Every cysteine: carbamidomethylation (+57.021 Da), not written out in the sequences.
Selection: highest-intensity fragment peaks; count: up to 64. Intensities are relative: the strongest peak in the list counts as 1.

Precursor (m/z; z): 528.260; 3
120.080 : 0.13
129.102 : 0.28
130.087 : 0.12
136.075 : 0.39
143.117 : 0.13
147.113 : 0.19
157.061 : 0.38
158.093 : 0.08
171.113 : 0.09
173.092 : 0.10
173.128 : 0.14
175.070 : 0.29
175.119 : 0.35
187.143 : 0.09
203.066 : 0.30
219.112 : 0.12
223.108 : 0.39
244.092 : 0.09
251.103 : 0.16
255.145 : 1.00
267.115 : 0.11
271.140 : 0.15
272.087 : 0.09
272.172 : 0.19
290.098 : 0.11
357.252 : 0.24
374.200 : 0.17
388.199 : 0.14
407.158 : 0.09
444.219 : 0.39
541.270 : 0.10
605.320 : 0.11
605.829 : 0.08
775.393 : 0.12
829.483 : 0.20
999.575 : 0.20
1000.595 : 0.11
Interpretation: SDSYMGLDQTKPLK (90%)
Chemical formula: C68H111N17O24S; Calculated monoisotopic mass: 1581.7709 Da; Intensity explained: 33%; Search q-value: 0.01; From protein: SEC63 homolog, protein translocation regulator (Sec63, A0A8I5ZYJ9); Location: 700-713; Protein's organism: Rattus norvegicus; Neutral mass: 1581.758 Da
What each peak is: [(129.10, "y1-H2O"), (130.09, "y1-NH3"), (136.08, "Y immonium"), (147.11, "y1"), (175.07, "a2"), (203.07, "b2"), (272.09, "b3-H2O"), (290.10, "b3"), (357.25, "y3"), (829.48, "y7"), (999.58, "y9")]

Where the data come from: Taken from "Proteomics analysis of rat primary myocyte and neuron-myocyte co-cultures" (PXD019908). The material is from Rattus norvegicus. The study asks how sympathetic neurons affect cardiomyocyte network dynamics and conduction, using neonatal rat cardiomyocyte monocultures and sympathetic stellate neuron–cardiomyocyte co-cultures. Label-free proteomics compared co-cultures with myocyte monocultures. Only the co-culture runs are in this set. The sample: material: neonatal cardiomyocyte and sympathetic neuron co-culture cells; treatment: co-culture with sympathetic stellate neurons. The peptides result from digestion with trypsin. MS used: Q Exactive.